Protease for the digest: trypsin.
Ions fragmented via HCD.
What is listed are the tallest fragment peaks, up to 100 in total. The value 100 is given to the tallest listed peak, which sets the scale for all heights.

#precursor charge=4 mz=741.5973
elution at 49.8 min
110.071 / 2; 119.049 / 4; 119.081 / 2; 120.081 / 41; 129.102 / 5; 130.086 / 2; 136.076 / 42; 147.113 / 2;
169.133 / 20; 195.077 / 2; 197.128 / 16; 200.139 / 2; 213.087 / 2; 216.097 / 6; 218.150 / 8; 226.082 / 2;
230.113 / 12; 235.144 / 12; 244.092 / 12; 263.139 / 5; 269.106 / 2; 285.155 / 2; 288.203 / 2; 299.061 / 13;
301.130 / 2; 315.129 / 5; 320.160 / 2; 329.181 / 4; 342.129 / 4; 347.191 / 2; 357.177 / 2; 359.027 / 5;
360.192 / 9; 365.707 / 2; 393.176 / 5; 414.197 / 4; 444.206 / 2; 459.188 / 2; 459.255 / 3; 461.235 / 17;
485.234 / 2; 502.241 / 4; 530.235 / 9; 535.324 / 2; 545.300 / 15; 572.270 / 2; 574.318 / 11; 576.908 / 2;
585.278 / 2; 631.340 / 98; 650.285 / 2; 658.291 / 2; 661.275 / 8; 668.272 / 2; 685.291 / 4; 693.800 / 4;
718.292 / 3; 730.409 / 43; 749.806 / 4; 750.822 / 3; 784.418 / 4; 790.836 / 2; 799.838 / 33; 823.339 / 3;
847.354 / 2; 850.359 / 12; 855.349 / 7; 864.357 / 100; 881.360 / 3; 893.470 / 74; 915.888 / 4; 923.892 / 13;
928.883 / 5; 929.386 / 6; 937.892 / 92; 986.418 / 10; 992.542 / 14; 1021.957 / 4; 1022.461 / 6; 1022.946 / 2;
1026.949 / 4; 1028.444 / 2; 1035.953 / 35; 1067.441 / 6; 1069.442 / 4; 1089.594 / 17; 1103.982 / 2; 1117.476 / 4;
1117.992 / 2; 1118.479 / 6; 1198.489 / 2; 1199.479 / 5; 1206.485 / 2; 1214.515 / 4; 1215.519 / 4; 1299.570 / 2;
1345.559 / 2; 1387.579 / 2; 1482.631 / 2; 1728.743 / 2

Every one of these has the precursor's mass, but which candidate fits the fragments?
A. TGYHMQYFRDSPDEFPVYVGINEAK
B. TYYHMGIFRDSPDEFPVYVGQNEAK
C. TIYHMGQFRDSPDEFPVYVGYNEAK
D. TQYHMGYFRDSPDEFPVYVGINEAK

Answer: D
Match counts for b and y ions: 24 for A, 5 for B, 4 for C and 26 for D.

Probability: 99%
Assignments: Imm-H = 110.071; Imm-F = 120.081; y1-18 = 129.102; y1-17 = 130.086; Imm-Y = 136.076; y1 = 147.113; internal-PV-28 = 169.133; internal-PV = 197.128; y2-18 = 200.139; b2-17 = 213.087; internal-NE-28 = 216.097; y2 = 218.150; internal-NE-18 = 226.082; b2 = 230.113; internal-VY-28 = 235.144; internal-NE = 244.092; internal-VY = 263.139; internal-HM = 269.106; internal-GIN = 285.155; internal-YH = 301.130; internal-NEA = 315.129; internal-YVG = 320.160; y3-18 = 329.181; internal-PDE = 342.129; y3 = 347.191; internal-INE = 357.177; internal-PVY = 360.192; y7^2+ = 365.707; b3 = 393.176; internal-GINE = 414.197; y4-17 = 444.206; y4 = 461.235; a4 = 502.241; b4 = 530.235; y10^2+ = 545.300; y5 = 574.318; y6 = 631.340; b10^2+ = 650.285; b5 = 661.275; b11^2+ = 693.800; b6 = 718.292; y7 = 730.409; b13-18^2+ = 790.836; b13^2+ = 799.838; b14-18^2+ = 855.349; b14^2+ = 864.357; b7 = 881.360; y8 = 893.470; b15-18^2+ = 928.883; b15-17^2+ = 929.386; b15^2+ = 937.892; b16^2+ = 986.418; y9 = 992.542; b17-18^2+ = 1026.949; b17^2+ = 1035.953; y10 = 1089.594; b18^2+ = 1117.476